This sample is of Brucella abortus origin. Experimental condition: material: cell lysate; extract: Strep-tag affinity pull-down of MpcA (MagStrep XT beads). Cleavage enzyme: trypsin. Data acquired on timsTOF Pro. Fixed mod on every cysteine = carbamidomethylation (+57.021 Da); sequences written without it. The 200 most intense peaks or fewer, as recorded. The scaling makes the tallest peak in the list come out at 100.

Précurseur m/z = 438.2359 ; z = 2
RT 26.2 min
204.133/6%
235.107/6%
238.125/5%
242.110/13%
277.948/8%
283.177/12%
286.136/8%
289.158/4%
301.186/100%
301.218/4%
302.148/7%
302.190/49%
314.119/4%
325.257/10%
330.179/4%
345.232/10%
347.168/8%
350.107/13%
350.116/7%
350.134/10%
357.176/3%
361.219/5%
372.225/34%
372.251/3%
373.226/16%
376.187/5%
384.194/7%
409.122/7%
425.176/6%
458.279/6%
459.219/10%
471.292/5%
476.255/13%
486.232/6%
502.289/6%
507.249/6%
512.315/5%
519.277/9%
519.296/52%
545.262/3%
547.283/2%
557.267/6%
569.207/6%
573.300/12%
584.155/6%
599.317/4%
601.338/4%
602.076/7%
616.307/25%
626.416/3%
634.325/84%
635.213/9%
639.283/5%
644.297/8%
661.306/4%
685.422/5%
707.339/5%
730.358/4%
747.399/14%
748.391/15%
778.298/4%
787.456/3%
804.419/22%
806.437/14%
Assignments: 204.133 y2 +GK, 301.186 y3 +P, 372.225 y4 +A, 519.296 y5 +F, 634.325 y6 +D, 747.399 y7 +L, 804.419 y8 +G, 357.176 b4, 283.177 y3-H2O, 616.307 y6-H2O, 486.232 b5-H2O, 557.267 b6-H2O, 376.187 internal LDF, 373.226 y4 M+1
Peptide call: AGLDFAPGK (0.99)
PTMs: none
Molecular formula: C40H62N10O12
Calculated mass: 874.4549 Da
Mass error: +2.7 ppm
Species: Brucella abortus
Precursor neutral mass: 874.457 Da
Residues the ladder does not order: G8-K9